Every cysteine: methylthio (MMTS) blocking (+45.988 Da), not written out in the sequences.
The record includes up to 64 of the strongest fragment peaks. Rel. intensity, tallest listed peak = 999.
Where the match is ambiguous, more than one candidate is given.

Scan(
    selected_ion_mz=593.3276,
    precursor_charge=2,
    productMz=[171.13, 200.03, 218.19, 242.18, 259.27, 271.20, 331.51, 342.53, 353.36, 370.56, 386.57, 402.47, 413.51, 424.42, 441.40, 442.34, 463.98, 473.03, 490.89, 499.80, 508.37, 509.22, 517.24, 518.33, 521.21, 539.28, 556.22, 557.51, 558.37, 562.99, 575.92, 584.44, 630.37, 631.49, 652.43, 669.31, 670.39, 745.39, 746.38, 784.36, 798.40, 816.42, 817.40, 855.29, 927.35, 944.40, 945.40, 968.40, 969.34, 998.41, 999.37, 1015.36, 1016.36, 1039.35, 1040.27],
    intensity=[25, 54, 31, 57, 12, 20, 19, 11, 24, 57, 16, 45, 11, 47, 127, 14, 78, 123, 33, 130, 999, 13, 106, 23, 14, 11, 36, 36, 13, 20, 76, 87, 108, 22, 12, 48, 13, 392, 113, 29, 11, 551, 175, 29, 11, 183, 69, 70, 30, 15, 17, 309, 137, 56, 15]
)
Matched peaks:
- b2, 171.13
- y2-H2O, 200.03
- y2, 218.19
- b3, 242.18
- y4, 402.47
- b5, 441.40
- b5 M+1, 442.34
- y9++, 473.03
- y10++, 508.37
- y5, 517.24
- y5 M+1, 518.33
- b6, 556.22
- precursor-H2O++, 584.44
- y6, 630.37
- y6 M+1, 631.49
- b7, 669.31
- b7 M+1, 670.39
- y7, 745.39
- y7 M+1, 746.38
- b8, 784.36
- y8, 816.42
- y8 M+1, 817.40
- b9, 855.29
- y9, 944.40
- y9 M+1, 945.40
- b10, 968.40
- b10 M+1, 969.34
- y10, 1015.36
- y10 M+1, 1016.36
- b11, 1039.35
- b11 M+1, 1040.27
Hits:
1. AVAQADLDALAK - 0.99
Mods: none
Monoisotopic mass: 1184.6401 Da
Error: +0.5 ppm
Matched intensity: 85%
Bonds covered: 10 of 11
Precursor neutral mass: 1184.641 Da
Residues whose order the peaks leave open: A1-V2

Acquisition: Sample from Bemisia tabaci. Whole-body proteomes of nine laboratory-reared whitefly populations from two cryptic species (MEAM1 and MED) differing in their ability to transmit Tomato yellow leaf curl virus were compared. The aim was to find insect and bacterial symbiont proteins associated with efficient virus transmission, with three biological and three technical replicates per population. Sample conditions: material: whole adult insects; medium: cotton seedlings. The digest was prepared with trypsin. What were the spectra measured on? LTQ Orbitrap Velos. Fragment tolerance: 0.5 m/z.